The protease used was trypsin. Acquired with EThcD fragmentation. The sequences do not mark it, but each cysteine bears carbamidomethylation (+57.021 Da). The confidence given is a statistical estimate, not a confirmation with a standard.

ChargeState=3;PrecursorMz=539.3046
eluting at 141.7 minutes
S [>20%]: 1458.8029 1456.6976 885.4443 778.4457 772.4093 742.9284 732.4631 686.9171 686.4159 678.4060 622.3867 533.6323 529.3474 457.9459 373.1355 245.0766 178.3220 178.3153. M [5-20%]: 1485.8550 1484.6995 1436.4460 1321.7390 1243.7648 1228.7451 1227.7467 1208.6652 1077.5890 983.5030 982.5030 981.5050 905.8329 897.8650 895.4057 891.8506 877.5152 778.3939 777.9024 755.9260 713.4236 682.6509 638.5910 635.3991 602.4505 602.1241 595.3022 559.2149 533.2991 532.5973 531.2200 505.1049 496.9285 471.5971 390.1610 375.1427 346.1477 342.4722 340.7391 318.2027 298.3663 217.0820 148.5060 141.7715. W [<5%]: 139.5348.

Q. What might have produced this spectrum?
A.
  DEQWPLVIPLLHR 0.99

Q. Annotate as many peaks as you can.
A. y5 at 635.3991 | y5++ at 318.2027 | y9++ at 529.3474 | y10 at 1243.7648 | y10++ at 622.3867 | y11++ at 686.4159 | y11+++ at 457.9459 | z6 at 732.4631 | z10 at 1227.7467 | z11++ at 678.4060 | z12++ at 742.9284 | b2 at 245.0766 | b3 at 373.1355 | b4 at 559.2149 | b8 at 981.5050 | c3 at 390.1610 | c7 at 885.4443 | c10 at 1208.6652 | c11 at 1321.7390 | c12 at 1458.8029 | z12+H at 1485.8550 | a2 at 217.0820 | a4 at 531.2200 | parent-H2O+++ at 533.2991 | parent-NH3+++ at 533.6323 | y11++ 13C at 686.9171 | z10 13C at 1228.7451